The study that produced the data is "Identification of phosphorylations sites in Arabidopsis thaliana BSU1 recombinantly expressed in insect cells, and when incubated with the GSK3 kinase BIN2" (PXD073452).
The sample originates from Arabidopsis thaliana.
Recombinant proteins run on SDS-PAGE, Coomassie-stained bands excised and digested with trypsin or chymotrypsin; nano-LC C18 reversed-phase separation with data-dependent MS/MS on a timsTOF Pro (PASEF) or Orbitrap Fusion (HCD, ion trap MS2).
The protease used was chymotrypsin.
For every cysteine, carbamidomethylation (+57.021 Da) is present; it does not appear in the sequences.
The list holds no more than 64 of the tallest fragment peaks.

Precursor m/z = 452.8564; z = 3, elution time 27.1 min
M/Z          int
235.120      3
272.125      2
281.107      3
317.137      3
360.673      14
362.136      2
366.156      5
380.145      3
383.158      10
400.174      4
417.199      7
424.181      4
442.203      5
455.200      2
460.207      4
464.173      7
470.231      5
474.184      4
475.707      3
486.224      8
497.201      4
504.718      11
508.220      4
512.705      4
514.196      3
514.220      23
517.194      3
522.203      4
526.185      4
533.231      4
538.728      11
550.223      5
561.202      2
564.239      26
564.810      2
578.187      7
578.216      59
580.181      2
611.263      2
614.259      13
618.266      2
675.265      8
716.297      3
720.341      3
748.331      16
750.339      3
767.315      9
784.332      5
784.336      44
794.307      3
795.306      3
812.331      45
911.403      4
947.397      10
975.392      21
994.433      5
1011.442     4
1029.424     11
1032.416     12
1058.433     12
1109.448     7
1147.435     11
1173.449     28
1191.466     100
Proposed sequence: RCM[Oxidation]NPHYTDF
Assignment confidence: firm, 99%
Runners-up: n/a
Mods: oxidation on M3
Theoretical neutral mass: 1355.5387 Da
Error: +6.4 ppm
Share of listed intensity explained: 58%
Bond coverage: 8 of 9
Termini: one end was not made by the enzyme
Order not fixed by the main ion series: R1-C2
Annotated peaks:
internal-PH: 235.120
b2: 317.137
internal-YTD-18: 362.136
internal-YTD: 380.145
b3-64: 400.174
b3: 464.173
b4-64: 514.220
b8^2+: 538.728
a4: 550.223
b4: 578.216
internal-PHYTD: 614.259
b5: 675.265
b6-64: 748.331
a6: 784.332
b6-18: 794.307
b6-17: 795.306
b6: 812.331
a7: 947.397
b7: 975.392
b8-18: 1058.433
b9-18: 1173.449
b9: 1191.466